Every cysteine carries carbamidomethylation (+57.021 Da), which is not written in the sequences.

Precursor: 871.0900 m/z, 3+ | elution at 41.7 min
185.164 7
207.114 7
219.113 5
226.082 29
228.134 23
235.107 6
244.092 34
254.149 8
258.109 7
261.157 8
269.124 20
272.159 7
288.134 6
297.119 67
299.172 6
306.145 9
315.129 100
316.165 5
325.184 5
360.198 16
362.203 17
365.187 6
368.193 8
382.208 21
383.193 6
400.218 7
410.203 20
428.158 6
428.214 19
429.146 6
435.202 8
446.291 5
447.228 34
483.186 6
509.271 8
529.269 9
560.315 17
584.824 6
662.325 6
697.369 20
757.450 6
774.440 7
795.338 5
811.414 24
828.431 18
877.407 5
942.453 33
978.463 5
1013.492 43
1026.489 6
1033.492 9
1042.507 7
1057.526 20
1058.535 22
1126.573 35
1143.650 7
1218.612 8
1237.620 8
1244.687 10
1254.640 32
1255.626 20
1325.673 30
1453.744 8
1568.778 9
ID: ENALVQMADANQAQLAMNHLSGQR at M+1
Estimated confidence: 90%
Alternatives: none
PTMs: none; Elemental formula: C106H176N36O37S2; Matched intensity: 65%; Bond coverage: 17 of 23; Source protein: Polypyrimidine tract-binding protein 3 (PTBP3, O95758); Location: 396-419; Protein's organism: Homo sapiens; Precursor neutral mass: 2610.248 Da (M+1 peak); Order not fixed by the main ion series: E1-N2, M7-A8, D9-N11, G22-R24
Interpreted peaks: 226.082 -> b2-18 | 228.134 -> int. VQ | 244.092 -> b2 | 258.109 -> int. ADA | 297.119 -> b3-18 | 299.172 -> int. NAL | 315.129 -> b3 | 360.198 -> y3 | 400.218 -> a4 | 410.203 -> b4-18 | 428.214 -> b4 | 447.228 -> y4 | 509.271 -> b5-18 | 560.315 -> y5 | 697.369 -> y6 | 811.414 -> y7 | 877.407 -> y16^2 | 942.453 -> y8 | 978.463 -> y18^2 | 1013.492 -> y9 | 1033.492 -> y19-18^2 | 1042.507 -> y19^2 | 1126.573 -> y10 | 1237.620 -> y11-17 | 1254.640 -> y11 | 1325.673 -> y12 | 1453.744 -> y13

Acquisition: Organism(s): Homo sapiens. Conditions of this sample: material: lung tissue; clinical group: lung squamous cell carcinoma tumor; method: label-free LC-MS/MS, Q Exactive, basic reversed-phase fractionation; fraction: bRPLC fraction 04. Peptides were produced with trypsin as the protease. Fragmentation: HCD.